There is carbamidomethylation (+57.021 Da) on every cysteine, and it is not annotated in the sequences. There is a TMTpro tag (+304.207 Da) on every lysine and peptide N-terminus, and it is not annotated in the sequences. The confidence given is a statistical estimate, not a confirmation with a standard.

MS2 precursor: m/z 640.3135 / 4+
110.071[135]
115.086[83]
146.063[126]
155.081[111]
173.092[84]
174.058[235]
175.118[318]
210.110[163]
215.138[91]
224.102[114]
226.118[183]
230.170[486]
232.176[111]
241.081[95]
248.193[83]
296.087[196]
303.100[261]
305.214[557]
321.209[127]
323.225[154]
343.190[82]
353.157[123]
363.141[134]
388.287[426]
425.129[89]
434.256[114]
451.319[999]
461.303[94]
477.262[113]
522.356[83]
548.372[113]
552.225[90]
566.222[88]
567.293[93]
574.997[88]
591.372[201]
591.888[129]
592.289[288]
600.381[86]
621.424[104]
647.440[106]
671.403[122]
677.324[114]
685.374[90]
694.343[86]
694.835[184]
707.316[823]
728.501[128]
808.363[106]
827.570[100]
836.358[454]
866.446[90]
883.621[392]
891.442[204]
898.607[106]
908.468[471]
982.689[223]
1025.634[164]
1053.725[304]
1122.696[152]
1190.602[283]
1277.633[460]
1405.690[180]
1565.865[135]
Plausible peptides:
* GDDDEES[+79.9663]DEEAVKK, 0.99
Theoretical neutral mass: 2557.2254 Da | Intensity explained: 34% | Cleavages seen: 9 of 13 | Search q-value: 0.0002 | Protein match: U4/U6 small nuclear ribonucleoprotein Prp3 (Prpf3, Q922U1) | Position in protein: 613-626 | Taxon: Mus musculus | Stretches of unproven order: G1-D2, E6-E9
Peak annotations:
110.071[135] = unassigned
115.086[83] = unassigned
146.063[126] = unassigned
155.081[111] = unassigned
173.092[84] = unassigned
174.058[235] = unassigned
175.118[318] = unassigned
210.110[163] = unassigned
215.138[91] = unassigned
224.102[114] = unassigned
226.118[183] = unassigned
230.170[486] = unassigned
232.176[111] = unassigned
241.081[95] = unassigned
248.193[83] = unassigned
296.087[196] = unassigned
303.100[261] = unassigned
305.214[557] = tag ion
321.209[127] = unassigned
323.225[154] = unassigned
343.190[82] = unassigned
353.157[123] = unassigned
363.141[134] = unassigned
388.287[426] = unassigned
425.129[89] = unassigned
434.256[114] = unassigned
451.319[999] = y1
461.303[94] = unassigned
477.262[113] = b2
522.356[83] = unassigned
548.372[113] = unassigned
552.225[90] = unassigned
566.222[88] = unassigned
567.293[93] = unassigned
574.997[88] = unassigned
591.372[201] = unassigned
591.888[129] = y5(2+)
592.289[288] = b3
600.381[86] = unassigned
621.424[104] = unassigned
647.440[106] = unassigned
671.403[122] = unassigned
677.324[114] = unassigned
685.374[90] = unassigned
694.343[86] = unassigned
694.835[184] = unassigned
707.316[823] = b4
728.501[128] = unassigned
808.363[106] = a5
827.570[100] = unassigned
836.358[454] = b5
866.446[90] = unassigned
883.621[392] = y2
891.442[204] = unassigned
898.607[106] = unassigned
908.468[471] = unassigned
982.689[223] = y3
1025.634[164] = unassigned
1053.725[304] = y4
1122.696[152] = unassigned
1190.602[283] = unassigned
1277.633[460] = unassigned
1405.690[180] = unassigned
1565.865[135] = unassigned

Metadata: The biological material was derived from Mus musculus. Sample conditions: material: chondrocytes; extract: phosphopeptide enriched (Fe-NTA); fraction: 11. Protein cleavage by trypsin. Acquired on Orbitrap Fusion Lumos.